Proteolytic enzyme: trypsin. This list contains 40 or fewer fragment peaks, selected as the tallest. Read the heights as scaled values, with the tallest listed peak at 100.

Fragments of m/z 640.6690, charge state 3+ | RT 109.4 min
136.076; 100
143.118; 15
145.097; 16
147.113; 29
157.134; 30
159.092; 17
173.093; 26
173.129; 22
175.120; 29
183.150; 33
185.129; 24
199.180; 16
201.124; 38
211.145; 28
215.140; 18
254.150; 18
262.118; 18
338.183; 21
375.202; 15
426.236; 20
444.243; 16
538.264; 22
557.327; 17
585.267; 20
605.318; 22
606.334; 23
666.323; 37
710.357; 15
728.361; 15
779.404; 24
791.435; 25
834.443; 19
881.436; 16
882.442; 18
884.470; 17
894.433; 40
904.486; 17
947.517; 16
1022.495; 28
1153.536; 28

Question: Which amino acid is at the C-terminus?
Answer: Arginine (R)

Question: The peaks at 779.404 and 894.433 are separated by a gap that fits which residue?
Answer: The gap is 115.029, which matches aspartate (D), residue mass 115.027.

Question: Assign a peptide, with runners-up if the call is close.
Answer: TAASLIPIMQDIQAEYR
How sure: 99%

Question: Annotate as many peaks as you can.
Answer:
- 136.08: immonium Y
- 145.10: a2
- 173.09: b2
- 173.13: SL-CO internal
- 175.12: y1
- 183.15: IP-CO internal
- 201.12: SL internal
- 211.15: IP internal
- 338.18: y2
- 426.24: b5-H2O
- 444.24: b5
- 538.26: y4
- 557.33: b6
- 666.32: y5
- 779.40: y6
- 894.43: y7
- 1022.50: y8
- 1153.54: y9

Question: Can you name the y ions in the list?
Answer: y1, y2, y4, y5, y6, y7, y8 and y9.

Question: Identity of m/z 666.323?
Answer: m/z 666.323 corresponds to y5, i.e. the last 5 residues (QAEYR), charge 1+.

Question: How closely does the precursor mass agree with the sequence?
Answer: +1.5 ppm, based on a calculated m/z of 640.6680.